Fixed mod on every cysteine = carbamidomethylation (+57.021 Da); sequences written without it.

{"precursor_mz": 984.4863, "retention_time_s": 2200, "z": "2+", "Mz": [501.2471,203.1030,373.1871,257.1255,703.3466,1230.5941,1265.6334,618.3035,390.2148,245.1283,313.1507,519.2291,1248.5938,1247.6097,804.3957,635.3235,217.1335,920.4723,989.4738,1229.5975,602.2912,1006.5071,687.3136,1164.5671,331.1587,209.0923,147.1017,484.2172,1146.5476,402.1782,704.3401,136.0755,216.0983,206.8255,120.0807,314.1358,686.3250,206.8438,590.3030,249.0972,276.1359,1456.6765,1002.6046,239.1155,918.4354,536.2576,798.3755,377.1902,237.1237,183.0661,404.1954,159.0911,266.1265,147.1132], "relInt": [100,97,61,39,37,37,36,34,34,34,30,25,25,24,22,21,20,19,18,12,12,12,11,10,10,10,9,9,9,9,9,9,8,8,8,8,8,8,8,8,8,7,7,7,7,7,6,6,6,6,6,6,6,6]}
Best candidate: QHGVNVSVNASATPFQQPS
Conf.: highly likely
Molecular formula: C84H130N26O29
Precursor error: +4.2 ppm
Intensity explained: 75%
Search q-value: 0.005
From protein: Ubiquitin-associated protein 2-like (UBAP2L, Q14157)
Species: Homo sapiens
Order not shown by the fragments: Q1-H2, G3-N5, S7-A10, S11-A12, P14-Q16, P18-S19
Matched peaks:
203.1030,y2 +PS
331.1587,y3 +Q
703.3466,y6 +PFQ
804.3957,y7 +T
266.1265,b2 +QH
536.2576,b5 +GVN
635.3235,b6 +V
1006.5071,b10
1164.5671,b12 +SA
1265.6334,b13 +T
313.1507,y3-H2O
314.1358,y3-NH3
686.3250,y6-NH3
1229.5975,y12-NH3
249.0972,b2-NH3
519.2291,b5-NH3
618.3035,b6-NH3
704.3401,b7-H2O
918.4354,b9-NH3
989.4738,b10-NH3
1146.5476,b12-H2O
1247.6097,b13-H2O
1248.5938,b13-NH3
217.1335,PF-CO internal
245.1283,PF internal
257.1255,QQ internal
276.1359,FQ internal
373.1871,PFQ internal
404.1954,FQQ internal
501.2471,PFQQ internal
120.0807,F immonium

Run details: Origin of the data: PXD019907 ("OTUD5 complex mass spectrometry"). Species: Homo sapiens. Affinity purification of Flag-tagged OTUD5 from nuclear extracts of a stable Hep3B cell line to identify interacting proteins, in particular E3 ubiquitin ligases. Experimental condition: strain: Hep3B; material: nuclear extract; genotype: stable Flag-OTUD5 overexpression; treatment: bait: Flag-OTUD5; medium: DMEM with 10% FBS; extract: anti-Flag M2 immunoprecipitation. Digestion protease: trypsin. Tandem mass spectra were obtained on Q Exactive HF by means of HCD fragmentation.